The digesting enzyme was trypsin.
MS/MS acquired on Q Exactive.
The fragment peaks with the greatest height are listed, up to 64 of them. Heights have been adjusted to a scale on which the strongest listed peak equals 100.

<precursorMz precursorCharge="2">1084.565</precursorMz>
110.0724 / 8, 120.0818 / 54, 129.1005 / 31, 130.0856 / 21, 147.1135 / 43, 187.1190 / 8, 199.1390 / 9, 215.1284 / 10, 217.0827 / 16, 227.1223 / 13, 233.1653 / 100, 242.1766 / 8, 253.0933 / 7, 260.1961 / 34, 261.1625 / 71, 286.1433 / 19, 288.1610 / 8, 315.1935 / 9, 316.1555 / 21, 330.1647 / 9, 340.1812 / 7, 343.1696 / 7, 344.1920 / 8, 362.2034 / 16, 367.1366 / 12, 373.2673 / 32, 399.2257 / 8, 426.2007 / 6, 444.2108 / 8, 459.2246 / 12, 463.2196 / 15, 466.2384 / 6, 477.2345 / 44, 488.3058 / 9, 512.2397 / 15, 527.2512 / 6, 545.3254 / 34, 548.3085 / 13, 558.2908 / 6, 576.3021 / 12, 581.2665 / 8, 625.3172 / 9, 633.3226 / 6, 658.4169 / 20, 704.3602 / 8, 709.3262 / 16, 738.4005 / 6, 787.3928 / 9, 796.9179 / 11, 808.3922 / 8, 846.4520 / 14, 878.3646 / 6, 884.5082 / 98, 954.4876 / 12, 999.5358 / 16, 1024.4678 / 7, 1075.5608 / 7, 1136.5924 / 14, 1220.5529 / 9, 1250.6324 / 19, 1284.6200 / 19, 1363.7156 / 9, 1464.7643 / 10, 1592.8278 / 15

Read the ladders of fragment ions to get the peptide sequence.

Precursor: m/z 1084.565; charge: 2+; neutral mass: 2167.115 Da.

The y ions, taken from the C-terminus, build up from water plus a proton (19.018):
y1 147.1135: +128.0957 = K
y2 260.1961: +113.0826 = L/I
y4 488.3058: +228.1097 = maybe D + L/I, or E + V, or M + P; order not shown
y5 545.3254: +57.0196 = G
y6 658.4169: +113.0915 = L/I
y8 884.5082: +226.0913 = maybe E + P; order not shown
y9 999.5358: +115.0276 = D
y10 1136.5924: +137.0566 = H
y11 1250.6324: +114.0400 = N
y12 1363.7156: +113.0832 = L/I
y13 1464.7643: +101.0487 = T
y? 1592.8278: +128.0635 = maybe Q, or A + G; order not shown
Gap from the last y ion to MH+: 575.29 = a gap, not read here

b ions: N-terminus first, starting mass one proton (1.007):
b2 261.1625: +260.1552 = maybe F + L/I; order not shown
b3 362.2034: +101.0409 = T
b4 477.2345: +115.0311 = D
b5 576.3021: +99.0676 = V
b6 633.3226: +57.0205 = G
b7 704.3602: +71.0376 = A
b? 1284.6200: +580.2598 = a gap, not read here

Combined: <260.1552>TDVGATLNHD<226.0913>LG<228.1097>LK. These steps give only the mass of each gap. L = Leu or Ile.

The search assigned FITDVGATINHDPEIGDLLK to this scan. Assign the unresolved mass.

Gap 260.1552 -> FI (260.152)
Gap 226.0913 -> PE (226.095)
Gap 228.1097 -> DL (228.111)
The peptide's calculated mass is 2167.116 Da.

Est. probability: 99%
Fragment assignments: 110.0724 (immonium H); 120.0818 (immonium F); 129.1005 (y(1)-18); 130.0856 (y(1)-17); 147.1135 (y(1)); 217.0827 (internal TD); 233.1653 (a(2)); 253.0933 (internal HD); 260.1961 (y(2)); 261.1625 (b(2)); 330.1647 (internal ITD); 344.1920 (b(3)-18); 362.2034 (b(3)); 367.1366 (internal NHD); 399.2257 (internal IGDL); 459.2246 (b(4)-18); 466.2384 (internal TINH); 477.2345 (b(4)); 488.3058 (y(4)); 545.3254 (y(5)); 548.3085 (a(5)); 558.2908 (b(5)-18); 576.3021 (b(5)); 625.3172 (internal PEIGDL); 633.3226 (b(6)); 658.4169 (y(6)); 704.3602 (b(7)); 787.3928 (b(8)-18); 796.9179 (y(15)(2+)); 846.4520 (y(16)(2+)); 884.5082 (y(8)); 954.4876 (y(18)(2+)); 999.5358 (y(9)); 1075.5608 (p-18(2+)); 1136.5924 (y(10)); 1250.6324 (y(11)); 1284.6200 (b(12)); 1363.7156 (y(12)); 1464.7643 (y(13)); 1592.8278 (y(15))